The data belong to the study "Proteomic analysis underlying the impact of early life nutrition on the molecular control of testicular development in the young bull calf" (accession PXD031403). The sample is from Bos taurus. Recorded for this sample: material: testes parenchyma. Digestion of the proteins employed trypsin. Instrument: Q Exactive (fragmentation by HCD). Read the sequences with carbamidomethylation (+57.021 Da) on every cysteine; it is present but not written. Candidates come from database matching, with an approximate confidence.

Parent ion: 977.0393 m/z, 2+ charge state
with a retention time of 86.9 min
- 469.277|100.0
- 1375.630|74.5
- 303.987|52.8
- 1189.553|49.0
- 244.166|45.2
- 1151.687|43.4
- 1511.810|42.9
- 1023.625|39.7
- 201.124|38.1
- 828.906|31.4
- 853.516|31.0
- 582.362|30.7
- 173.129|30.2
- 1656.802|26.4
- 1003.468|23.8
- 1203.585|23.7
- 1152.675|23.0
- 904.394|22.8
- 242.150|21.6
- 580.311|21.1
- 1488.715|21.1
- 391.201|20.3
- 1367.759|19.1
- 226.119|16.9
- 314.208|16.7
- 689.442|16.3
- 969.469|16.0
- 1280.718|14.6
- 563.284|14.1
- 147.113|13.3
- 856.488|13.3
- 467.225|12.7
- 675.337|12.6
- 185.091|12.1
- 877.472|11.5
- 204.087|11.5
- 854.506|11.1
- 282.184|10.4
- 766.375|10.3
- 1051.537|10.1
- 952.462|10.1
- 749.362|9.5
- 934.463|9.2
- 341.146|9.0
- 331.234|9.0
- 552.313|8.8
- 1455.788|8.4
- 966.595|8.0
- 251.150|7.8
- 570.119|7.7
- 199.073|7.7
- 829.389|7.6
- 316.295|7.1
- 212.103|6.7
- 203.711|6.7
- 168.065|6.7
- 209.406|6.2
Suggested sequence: TVLQGSSEGAGLSALLPQPK
Est. probability: 99%
Molecular formula: C85H145N23O29
Mass error: +3.2 ppm
Intensity explained: 44%
Bonds covered: 13 of 19
Protein's organism: Bos taurus
Precursor neutral mass: 1952.064 Da
Fragment ions: 147.11 y1+, 173.13 a2+, 201.12 b2+, 226.12 PQ internal, 242.15 LQ internal, 244.17 y2+, 314.21 b3+, 469.28 y4+, 582.36 y5+, 853.52 y8+, 966.60 y9+, 969.47 b11-H2O+, 1023.63 y10+, 1151.69 y12+, 1280.72 y13+, 1367.76 y14+, 1511.81 y16+
Looks chimeric with: SPNPALWWVNDQGDEVK/2 at m/z 977.97, with 185.09 b2+, 467.23 b5+, 580.31 b6+, 1003.47 y9+, 1051.54 b9+, 1189.55 y10+, 1375.63 y11+, 1488.72 y12+, 1656.80 y14+